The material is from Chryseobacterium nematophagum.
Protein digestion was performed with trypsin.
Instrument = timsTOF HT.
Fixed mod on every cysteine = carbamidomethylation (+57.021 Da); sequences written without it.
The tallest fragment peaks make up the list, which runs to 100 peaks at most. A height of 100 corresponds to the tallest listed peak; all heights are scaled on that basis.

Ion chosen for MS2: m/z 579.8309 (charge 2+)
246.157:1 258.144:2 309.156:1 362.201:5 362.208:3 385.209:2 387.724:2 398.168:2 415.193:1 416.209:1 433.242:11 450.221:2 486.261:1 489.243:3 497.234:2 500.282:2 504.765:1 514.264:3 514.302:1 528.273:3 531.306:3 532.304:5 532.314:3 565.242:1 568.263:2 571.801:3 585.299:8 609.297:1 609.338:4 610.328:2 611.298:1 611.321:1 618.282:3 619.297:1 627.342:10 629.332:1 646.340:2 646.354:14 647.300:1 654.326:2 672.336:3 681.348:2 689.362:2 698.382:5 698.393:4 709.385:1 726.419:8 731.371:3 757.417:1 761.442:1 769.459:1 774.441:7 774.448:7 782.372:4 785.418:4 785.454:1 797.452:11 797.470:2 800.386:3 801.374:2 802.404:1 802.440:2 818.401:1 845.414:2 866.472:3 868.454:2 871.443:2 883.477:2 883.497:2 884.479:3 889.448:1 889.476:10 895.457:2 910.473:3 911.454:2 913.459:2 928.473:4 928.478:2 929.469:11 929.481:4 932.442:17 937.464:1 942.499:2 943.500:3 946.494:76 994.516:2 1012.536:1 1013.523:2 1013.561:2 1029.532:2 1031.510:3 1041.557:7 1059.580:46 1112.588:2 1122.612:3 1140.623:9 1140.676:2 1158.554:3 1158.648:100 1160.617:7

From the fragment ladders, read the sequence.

Precursor m/z 579.8309 at 2+ works out to 1157.647 Da neutral mass.

y ladder from the C-terminus, baseline water + proton = 19.018:
y(n) 362.201: +343.183 = residues not identified by this step
y(n) 433.242: +71.041 = A
y(n) 532.314: +99.072 = V
y(n) 646.354: +114.040 = N
y(n) 774.448: +128.094 = K
y(n) 889.476: +115.028 = D
y(n) 946.494: +57.018 = G
y(n) 1059.580: +113.086 = L/I
Final y -> MH+: 99.07 = V

b series (read from the N-terminus; start 1.007, a proton):
b(n) 385.209: +384.202 = residues not identified by this step
b(n) 627.342: +242.133 = a gap, perhaps E + L/I, or K + N
b(n) 726.419: +99.077 = V
b(n) 797.452: +71.033 = A
b(n) 884.479: +87.027 = S
b(n) 1012.536: +128.057 = Q
From: last b ion; to: whole peptide (MH+ - H2O); difference: 128.11 = K

The match is the peptide VLGDKNVASQK. Its calculated mass is 1157.640 Da. The masses do not tell L from I, so that choice is not read from the ladders.

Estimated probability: 99%
Annotation: 258.144 (y2-NH3), 362.201 (y3), 385.209 (b4), 387.724 (y7²⁺), 415.193 (internal GDKN), 416.209 (y4-NH3), 433.242 (y4), 514.302 (y5-H2O), 532.314 (y5), 609.338 (b6-H2O), 610.328 (b6-NH3), 627.342 (b6), 629.332 (y6-NH3), 646.354 (y6), 709.385 (b7-NH3), 726.419 (b7), 757.417 (y7-NH3), 769.459 (a8), 774.448 (y7), 797.452 (b8), 866.472 (b9-H2O), 884.479 (b9), 889.476 (y8), 928.478 (y9-H2O), 929.469 (y9-NH3), 946.494 (y9), 994.516 (b10-H2O), 1012.536 (b10), 1041.557 (y10-H2O), 1059.580 (y10), 1158.648 (precursor)